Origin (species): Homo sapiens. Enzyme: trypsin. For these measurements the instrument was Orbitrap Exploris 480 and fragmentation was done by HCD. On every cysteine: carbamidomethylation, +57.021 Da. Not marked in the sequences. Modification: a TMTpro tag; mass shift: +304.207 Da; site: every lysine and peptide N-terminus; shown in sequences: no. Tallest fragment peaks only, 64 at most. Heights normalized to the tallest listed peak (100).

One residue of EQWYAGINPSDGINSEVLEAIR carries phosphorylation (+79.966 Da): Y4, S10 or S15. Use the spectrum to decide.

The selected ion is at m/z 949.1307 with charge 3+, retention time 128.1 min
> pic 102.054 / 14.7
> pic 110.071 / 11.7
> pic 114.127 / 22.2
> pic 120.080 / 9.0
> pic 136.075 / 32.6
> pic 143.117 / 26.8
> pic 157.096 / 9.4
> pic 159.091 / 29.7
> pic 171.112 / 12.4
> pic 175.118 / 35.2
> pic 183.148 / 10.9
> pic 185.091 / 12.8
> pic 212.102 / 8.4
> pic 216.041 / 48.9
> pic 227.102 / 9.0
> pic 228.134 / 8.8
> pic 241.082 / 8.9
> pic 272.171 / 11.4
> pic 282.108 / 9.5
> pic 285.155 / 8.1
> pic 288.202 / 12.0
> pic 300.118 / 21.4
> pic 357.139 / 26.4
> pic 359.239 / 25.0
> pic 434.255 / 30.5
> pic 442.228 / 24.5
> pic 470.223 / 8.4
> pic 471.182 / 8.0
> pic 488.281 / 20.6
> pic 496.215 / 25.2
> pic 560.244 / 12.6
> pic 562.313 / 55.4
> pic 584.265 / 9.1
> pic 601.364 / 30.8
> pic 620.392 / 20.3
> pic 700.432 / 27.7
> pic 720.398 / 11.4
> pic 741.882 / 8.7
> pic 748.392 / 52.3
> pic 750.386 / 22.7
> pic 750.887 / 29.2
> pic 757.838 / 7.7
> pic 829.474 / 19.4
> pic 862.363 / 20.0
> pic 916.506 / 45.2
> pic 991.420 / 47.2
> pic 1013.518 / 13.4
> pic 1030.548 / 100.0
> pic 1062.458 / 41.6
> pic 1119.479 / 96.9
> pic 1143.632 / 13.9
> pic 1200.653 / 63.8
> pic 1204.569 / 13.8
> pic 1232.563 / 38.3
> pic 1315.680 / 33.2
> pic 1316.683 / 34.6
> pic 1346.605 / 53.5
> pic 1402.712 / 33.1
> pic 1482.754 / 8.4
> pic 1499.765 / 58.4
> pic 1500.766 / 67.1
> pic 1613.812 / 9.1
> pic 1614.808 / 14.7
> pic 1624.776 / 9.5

A fit to b6 at 1119.479, b8 at 1346.605 and y14 at 1499.765 is obtained with Y4 and not with S10. Supporting ion data: y9 at 1030.548, b6 at 1119.479 and y11 at 1200.653. Fit: Y4, not S15. Y4 bears the modification, and the peptide is EQWY(+79.97)AGINPSDGINSEVLEAIR.

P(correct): 0.99
Peaks accounted for: 102.054 [immonium E], 136.075 [immonium Y], 143.117 [int. GI-CO], 157.096 [int. PS-CO], 159.091 [immonium W], 171.112 [int. GI], 175.118 [y1], 185.091 [int. PS], 212.102 [int. NP], 216.041 [immonium Y(ph)], 228.134 [int. IN], 282.108 [int. PSD-H2O], 285.155 [int. GIN], 288.202 [y2], 300.118 [int. PSD], 357.139 [int. PSDG], 359.239 [y3], 434.255 [b1], 470.223 [int. PSDGI], 488.281 [y4], 562.313 [b2], 584.265 [int. PSDGIN], 601.364 [y5], 700.432 [y6], 720.398 [a3], 748.392 [b3], 750.386 [y14^2], 750.887 [y14^2 iso1], 829.474 [y7], 916.506 [y8], 991.420 [b4], 1013.518 [y9-NH3], 1030.548 [y9], 1062.458 [b5], 1119.479 [b6], 1143.632 [y10], 1200.653 [y11], 1204.569 [a7], 1232.563 [b7], 1315.680 [y12], 1316.683 [y12 iso1], 1346.605 [b8], 1402.712 [y13], 1499.765 [y14], 1500.766 [y14 iso1], 1613.812 [y15], 1614.808 [y15 iso1]